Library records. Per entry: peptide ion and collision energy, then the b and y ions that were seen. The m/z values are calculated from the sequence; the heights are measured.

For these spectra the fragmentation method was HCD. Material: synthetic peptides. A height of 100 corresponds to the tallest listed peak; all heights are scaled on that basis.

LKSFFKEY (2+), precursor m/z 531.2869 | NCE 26
1. 182.081; 32 y1
2. 242.186; 35 b2
3. 311.124; 2 y2
4. 329.218; 6 b3
5. 439.219; 12 y3
6. 440.750; 15 b7²⁺
7. 474.745; 34 y7²⁺
8. 476.287; 2 b4
9. 586.287; 10 y4
10. 623.355; 4 b5
11. 733.356; 11 y5
12. 820.388; 100 y6
13. 948.483; 6 y7

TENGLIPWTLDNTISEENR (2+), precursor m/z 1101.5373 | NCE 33
1. 175.119; 6 y1
2. 231.098; 7 b2
3. 289.162; 7 y2
4. 345.140; 5 b3
5. 402.162; 18 b4
6. 418.204; 6 y3
7. 515.246; 21 b5
8. 628.330; 7 b6
9. 634.279; 13 y5
10. 747.363; 4 y6
11. 787.876; 10 y13²⁺
12. 844.418; 4 y14²⁺
13. 848.411; 4 y7
14. 962.454; 31 y8
15. 1077.481; 14 y9
16. 1190.565; 11 y10
17. 1291.612; 15 y11
18. 1477.692; 5 y12
19. 1574.745; 100 y13
20. 1687.829; 5 y14

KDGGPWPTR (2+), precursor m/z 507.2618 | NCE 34
1. 175.119; 43 y1
2. 244.129; 13 b2
3. 276.167; 5 y2
4. 301.151; 6 b3
5. 328.679; 6 y5²⁺
6. 358.172; 3 b4
7. 373.219; 41 y3
8. 559.299; 8 y4
9. 641.304; 8 b6
10. 656.352; 29 y5
11. 713.373; 16 y6
12. 770.394; 84 y7
13. 839.405; 2 b8
14. 885.421; 100 y8

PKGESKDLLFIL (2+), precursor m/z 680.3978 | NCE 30
1. 132.102; 5 y1
2. 226.155; 22 b2
3. 245.186; 28 y2
4. 283.176; 2 b3
5. 392.254; 3 y3
6. 412.219; 6 b4
7. 428.232; 6 b8²⁺
8. 484.774; 23 b9²⁺
9. 499.251; 2 b5
10. 558.308; 100 b10²⁺
11. 614.850; 54 b11²⁺
12. 627.346; 5 b6
13. 631.871; 5 y11²⁺
14. 742.373; 4 b7
15. 855.457; 12 b8
16. 948.576; 2 y8
17. 968.541; 28 b9
18. 1115.609; 40 b10
19. 1134.641; 8 y10
20. 1228.694; 2 b11
21. 1262.735; 1 y11

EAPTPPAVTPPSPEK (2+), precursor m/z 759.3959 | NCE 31
1. 147.113; 2 y1
2. 201.087; 2 b2
3. 298.140; 2 b3
4. 373.208; 4 y3
5. 399.187; 2 b4
6. 511.779; 6 y10²⁺
7. 557.293; 1 y5
8. 560.306; 100 y11²⁺
9. 610.830; 1 y12²⁺
10. 654.346; 18 y6
11. 659.356; 2 y13²⁺
12. 755.393; 8 y7
13. 854.462; 3 y8
14. 925.499; 3 y9
15. 1022.552; 14 y10
16. 1119.604; 25 y11
17. 1220.652; 2 y12
18. 1317.705; 2 y13

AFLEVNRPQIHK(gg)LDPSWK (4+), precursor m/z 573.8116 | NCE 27
1. 147.113; 4 y1
2. 219.113; 22 b2
3. 332.197; 2 b3
4. 333.192; 3 y2
5. 461.239; 2 b4
6. 494.267; 1 y7²⁺
7. 517.277; 46 y4
8. 562.796; 2 y8²⁺
9. 578.313; 3 y13³⁺
10. 611.336; 15 y14³⁺
11. 632.304; 2 y5
12. 654.018; 2 b16³⁺
13. 654.350; 42 y15³⁺
14. 692.045; 100 y16³⁺
15. 731.894; 2 y11²⁺
16. 741.067; 11 y17³⁺
17. 745.388; 3 y6
18. 866.966; 4 y13²⁺
19. 916.500; 5 y14²⁺
20. 981.021; 4 y15²⁺
21. 987.526; 3 y7

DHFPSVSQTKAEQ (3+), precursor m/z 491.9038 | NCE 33
1. 147.076; 32 y1
2. 253.093; 65 b2
3. 347.156; 2 y3
4. 385.677; 5 b7²⁺
5. 400.162; 100 b3
6. 475.251; 12 y4
7. 497.214; 3 b4
8. 576.299; 29 y5
9. 584.246; 39 b5
10. 599.796; 3 b11²⁺
11. 664.318; 3 b12²⁺
12. 683.315; 13 b6
13. 704.357; 7 y6
14. 770.347; 2 b7
15. 791.389; 9 y7

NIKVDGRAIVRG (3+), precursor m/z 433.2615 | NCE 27
1. 228.134; 4 b2
2. 364.730; 52 y7²⁺
3. 422.243; 7 y8²⁺
4. 471.778; 29 y9²⁺
5. 515.330; 2 y5
6. 535.825; 100 y10²⁺
7. 570.325; 10 b5
8. 592.367; 8 y11²⁺

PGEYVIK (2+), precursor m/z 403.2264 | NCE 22
1. 147.113; 40 y1
2. 155.081; 11 b2
3. 260.197; 14 y2
4. 284.124; 17 b3
5. 359.265; 2 y3
6. 447.187; 21 b4
7. 522.329; 9 y4
8. 546.256; 48 b5
9. 651.371; 16 y5
10. 659.340; 16 b6
11. 708.393; 100 y6

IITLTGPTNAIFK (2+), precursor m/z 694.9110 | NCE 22
1. 147.113; 7 y1
2. 227.175; 60 b2
3. 294.181; 27 y2
4. 328.223; 45 b3
5. 407.265; 6 y3
6. 441.307; 19 b4
7. 474.761; 12 y9²⁺
8. 478.302; 4 y4
9. 531.303; 5 y10²⁺
10. 542.355; 33 b5
11. 581.827; 41 y11²⁺
12. 592.345; 2 y5
13. 599.376; 13 b6
14. 638.369; 5 y12²⁺
15. 790.446; 44 y7
16. 797.477; 1 b8
17. 847.467; 100 y8
18. 948.515; 87 y9
19. 982.557; 4 b10
20. 1061.599; 23 y10
21. 1095.641; 7 b11
22. 1162.647; 73 y11
23. 1242.709; 2 b12
24. 1275.731; 1 y12

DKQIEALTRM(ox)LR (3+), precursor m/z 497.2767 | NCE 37
1. 175.119; 43 y1
2. 244.129; 43 b2
3. 288.203; 11 y2
4. 372.188; 29 b3
5. 403.239; 3 y6²⁺
6. 438.758; 34 y7²⁺
7. 485.272; 6 b4
8. 503.279; 46 y8²⁺
9. 559.821; 91 y9²⁺
10. 623.850; 100 y10²⁺

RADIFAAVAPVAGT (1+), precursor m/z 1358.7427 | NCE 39
1. 177.087; 1 y2
2. 228.146; 14 b2
3. 343.172; 100 b3
4. 444.245; 13 y5
5. 456.257; 12 b4
6. 515.282; 4 y6
7. 603.325; 10 b5
8. 674.362; 15 b6
9. 745.399; 26 b7
10. 844.468; 18 b8
11. 915.505; 8 b9
12. 1012.557; 2 b10
13. 1111.626; 2 b11
14. 1239.684; 3 b13

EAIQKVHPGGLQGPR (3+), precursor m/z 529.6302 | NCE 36
1. 175.119; 2 y1
2. 201.087; 17 b2
3. 272.172; 2 y2
4. 314.171; 2 b3
5. 329.193; 10 y3
6. 391.219; 53 y8²⁺
7. 442.230; 2 b4
8. 457.252; 12 y4
9. 459.749; 11 y9²⁺
10. 509.277; 3 b10²⁺
11. 570.325; 4 b5
12. 573.331; 14 y11²⁺
13. 627.357; 20 y6
14. 629.849; 2 b12²⁺
15. 637.360; 9 y12²⁺
16. 669.393; 5 b6
17. 684.379; 55 y7
18. 693.902; 7 y13²⁺
19. 729.420; 2 y14²⁺
20. 781.432; 100 y8
21. 806.452; 3 b7
22. 918.490; 21 y9
23. 1017.559; 8 y10
24. 1145.654; 2 y11

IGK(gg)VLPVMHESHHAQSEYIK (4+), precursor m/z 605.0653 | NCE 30
1. 147.113; 25 y1
2. 171.113; 9 b2
3. 260.197; 6 y2
4. 361.732; 9 b6²⁺
5. 413.251; 26 b3
6. 419.719; 2 y7²⁺
7. 423.260; 7 y3
8. 488.248; 21 y8²⁺
9. 489.232; 16 y12³⁺
10. 512.319; 24 b4
11. 527.277; 6 b13³⁺
12. 532.912; 12 y13³⁺
13. 550.956; 3 b14³⁺
14. 556.778; 3 y9²⁺
15. 565.935; 3 y14³⁺
16. 593.642; 4 b15³⁺
17. 598.286; 74 y15³⁺
18. 600.294; 10 y10²⁺
19. 622.653; 2 b16³⁺
20. 625.403; 23 b5
21. 635.981; 25 y16³⁺
22. 639.335; 6 y5
23. 664.815; 16 y11²⁺
24. 665.667; 16 b17³⁺
25. 669.004; 16 y17³⁺
26. 720.021; 7 b18³⁺
27. 721.882; 13 b12²⁺
28. 733.345; 51 y12²⁺
29. 749.716; 24 y18³⁺
30. 768.723; 31 y19³⁺
31. 798.865; 41 y13²⁺
32. 821.524; 11 b7
33. 825.930; 3 b14²⁺
34. 838.430; 20 y7
35. 848.399; 12 y14²⁺
36. 889.960; 3 b15²⁺
37. 896.925; 100 y15²⁺
38. 952.565; 4 b8
39. 953.467; 31 y16²⁺
40. 975.489; 6 y8
41. 997.997; 5 b17²⁺
42. 1003.002; 28 y17²⁺
43. 1079.529; 4 b18²⁺
44. 1199.580; 3 y10